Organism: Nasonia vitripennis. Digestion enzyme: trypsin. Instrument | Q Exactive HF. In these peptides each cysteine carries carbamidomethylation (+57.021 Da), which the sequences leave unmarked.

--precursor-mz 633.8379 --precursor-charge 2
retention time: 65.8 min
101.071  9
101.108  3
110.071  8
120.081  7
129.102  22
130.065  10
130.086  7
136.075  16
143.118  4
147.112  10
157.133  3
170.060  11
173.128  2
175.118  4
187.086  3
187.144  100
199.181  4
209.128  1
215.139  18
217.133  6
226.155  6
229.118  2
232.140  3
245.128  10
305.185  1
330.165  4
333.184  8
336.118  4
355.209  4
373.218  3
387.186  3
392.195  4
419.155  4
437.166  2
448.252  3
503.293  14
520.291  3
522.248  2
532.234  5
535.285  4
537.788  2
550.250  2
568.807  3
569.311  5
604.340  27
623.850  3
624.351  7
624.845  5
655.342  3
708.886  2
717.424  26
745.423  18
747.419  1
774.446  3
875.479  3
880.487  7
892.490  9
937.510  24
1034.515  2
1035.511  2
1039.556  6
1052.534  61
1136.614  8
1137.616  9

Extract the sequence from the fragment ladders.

The precursor at m/z 633.8379, charge 2+, has a neutral mass of 1265.661 Da.

y series, C-terminal end first, starting from the mass of water plus a proton (19.018):
y1 175.118: +156.100 = R
y2 232.140: +57.022 = G
y3 333.184: +101.044 = T
y5 503.293: +170.109 = perhaps A + V, or G + L/I (order unknown)
y6 604.340: +101.047 = T
y7 717.424: +113.084 = L/I
y8 880.487: +163.063 = Y
y9 937.510: +57.023 = G
y10 1052.534: +115.024 = D
Intact peptide (MH+) less the final y ion: 214.13 = perhaps L/I + T (order unknown)

Take a proton (1.007) as the start and read the b series from the N-terminus:
b2 215.139: +214.132 = perhaps L/I + T (order unknown)
b3 330.165: +115.026 = D
b4 387.186: +57.021 = G
b5 550.250: +163.064 = Y

What the steps support is [214.132 Da]DGYLT[170.109 Da]TGR; they leave the rest open. I and L are not distinguished.

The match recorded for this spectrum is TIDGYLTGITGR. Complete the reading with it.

The gap of 214.132 is TI, calculated 214.132.
The gap of 170.109 is GI, calculated 170.106.
The whole peptide comes to 1265.662 Da, against 1265.661 measured.

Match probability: 99%
Identified fragments:
mz,ion
136.075,imm Y
175.118,y1
187.144,a2
215.139,b2
229.118,internal ID
232.140,y2
330.165,b3
333.184,y3
336.118,internal DGY
387.186,b4
503.293,y5
532.234,b5-H2O
550.250,b5
604.340,y6
717.424,y7
880.487,y8
937.510,y9
1034.515,y10-H2O
1035.511,y10-NH3
1052.534,y10
Probable second peptide in the scan: KPFFPLSGPFK, charge 2, m/z 632.86; its peaks: y1 147.112, b2 226.155, y4 448.252, b4 520.291, y5 535.285, y7 745.423, y8 892.490, y9 1039.556, y10 1136.614